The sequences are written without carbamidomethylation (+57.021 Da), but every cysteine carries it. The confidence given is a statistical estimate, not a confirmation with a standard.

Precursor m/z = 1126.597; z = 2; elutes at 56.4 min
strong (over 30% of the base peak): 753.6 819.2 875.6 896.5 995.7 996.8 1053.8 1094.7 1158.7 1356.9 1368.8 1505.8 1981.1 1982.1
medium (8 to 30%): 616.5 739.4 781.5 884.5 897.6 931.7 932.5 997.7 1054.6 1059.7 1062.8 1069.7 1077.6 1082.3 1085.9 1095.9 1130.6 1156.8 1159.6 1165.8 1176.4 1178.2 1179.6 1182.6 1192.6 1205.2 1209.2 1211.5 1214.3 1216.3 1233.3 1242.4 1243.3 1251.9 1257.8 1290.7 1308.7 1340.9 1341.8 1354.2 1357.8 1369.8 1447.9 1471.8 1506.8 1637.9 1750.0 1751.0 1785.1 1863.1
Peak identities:
y5 616.5
b13^2+ 753.6
b7 781.5
b14^2+ 819.2
b15^2+ 875.6
y7 884.5
b8 896.5
b8 M+1 897.6
b9 995.7
b17^2+ 996.8
b18^2+ 1053.8
y9-NH3 1077.6
y9 1094.7
y9 M+1 1095.9
b10 1158.7
b10 M+1 1159.6
y10 1257.8
y11 1356.9
y11 M+1 1357.8
b12 1368.8
b12 M+1 1369.8
y12 1471.8
b13 1505.8
b13 M+1 1506.8
b15 1750.0
b15 M+1 1751.0
y15 1785.1
b16 1863.1
y17 1981.1
y17 M+1 1982.1
Shortlist:
- RDPVALEDVYPIHMILENK (confidence 0.99)
Theoretical neutral mass: 2251.1671 Da | Matched intensity: 66% | Backbone bonds with an ion: 13 of 18 | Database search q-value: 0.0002 | Protein match: General transcription factor 3C polypeptide 1 (GTF3C1, Q12789) | Residues: 89-107 | Organism: Homo sapiens

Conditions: This sample is of Homo sapiens origin. Formaldehyde cross-linked cells, sonicated chromatin, immunoprecipitation with anti-GTF3C2 or IgG on protein A beads, on-bead LysC/trypsin digestion, C18 desalting; nano-LC C18 60-min gradient, LTQ Orbitrap Velos Pro, positive DDA, CID top10. Experimental condition: extract: chromatin immunoprecipitation, on-bead tryptic digest. For digestion, trypsin was used. MS/MS on LTQ Orbitrap Velos, fragmentation by CID. Fragments were measured at unit resolution, so match them within 0.5 m/z.